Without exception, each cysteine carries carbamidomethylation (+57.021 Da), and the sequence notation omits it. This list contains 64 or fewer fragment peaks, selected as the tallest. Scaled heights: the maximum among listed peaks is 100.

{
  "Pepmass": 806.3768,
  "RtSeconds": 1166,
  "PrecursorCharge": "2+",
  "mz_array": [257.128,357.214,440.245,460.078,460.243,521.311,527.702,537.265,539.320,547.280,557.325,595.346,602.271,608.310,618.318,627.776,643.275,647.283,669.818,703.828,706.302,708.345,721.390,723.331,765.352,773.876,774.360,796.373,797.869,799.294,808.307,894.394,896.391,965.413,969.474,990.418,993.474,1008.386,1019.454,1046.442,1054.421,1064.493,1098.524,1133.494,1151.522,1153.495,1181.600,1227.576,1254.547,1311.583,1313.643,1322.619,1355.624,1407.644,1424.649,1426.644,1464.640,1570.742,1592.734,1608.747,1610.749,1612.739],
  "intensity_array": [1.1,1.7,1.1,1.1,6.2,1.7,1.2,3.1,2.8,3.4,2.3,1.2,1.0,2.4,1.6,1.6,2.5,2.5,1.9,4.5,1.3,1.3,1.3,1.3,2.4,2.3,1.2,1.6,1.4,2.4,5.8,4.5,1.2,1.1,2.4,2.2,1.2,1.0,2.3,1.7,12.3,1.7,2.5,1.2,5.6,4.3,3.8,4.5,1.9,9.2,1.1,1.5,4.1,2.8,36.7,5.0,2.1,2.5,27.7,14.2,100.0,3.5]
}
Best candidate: NAAQEETM[Oxidation]IAEFNK (prob. 90%)
Chemical formula: C67H106N18O26S | Theoretical neutral mass: 1610.7246 Da | Backbone bonds with an ion: 8 of 13 | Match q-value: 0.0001
Explained peaks: 537.27 is y4 | 608.31 is y5 | 721.39 is y6 | 969.47 is y8 | 1098.52 is y9 | 1227.58 is y10 | 1355.62 is y11 | 1426.64 is y12 | 257.13 is b3 | 643.28 is b6 | 797.87 is p-NH3(2+)
Probable second peptide in the scan: SVLGTVCEM[Oxidation]ASPESK, 2+, precursor 805.88. Ions: 357.21 is b4 | 460.24 is y4 | 547.28 is y5 | 618.32 is y6 | 765.35 is y7 | 894.39 is y8 | 1054.42 is y9 | 1151.52 is b11 | 1153.50 is y10 | 1254.55 is y11 | 1424.65 is y13 | 1464.64 is b14

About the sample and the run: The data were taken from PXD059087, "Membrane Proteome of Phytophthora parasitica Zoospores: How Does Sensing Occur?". Sample species: Phytophthora nicotianae. Experimental condition: material: zoospore flagella membrane fraction; time: zoospore stage; medium: V8 liquid medium, then 2% water agar for 7 days, zoospores released in water; extract: membrane-enriched (Mem-PER), SDS-PAGE gel band in-gel tryptic digest. Digestion of the proteins employed trypsin. MS used: timsTOF Pro.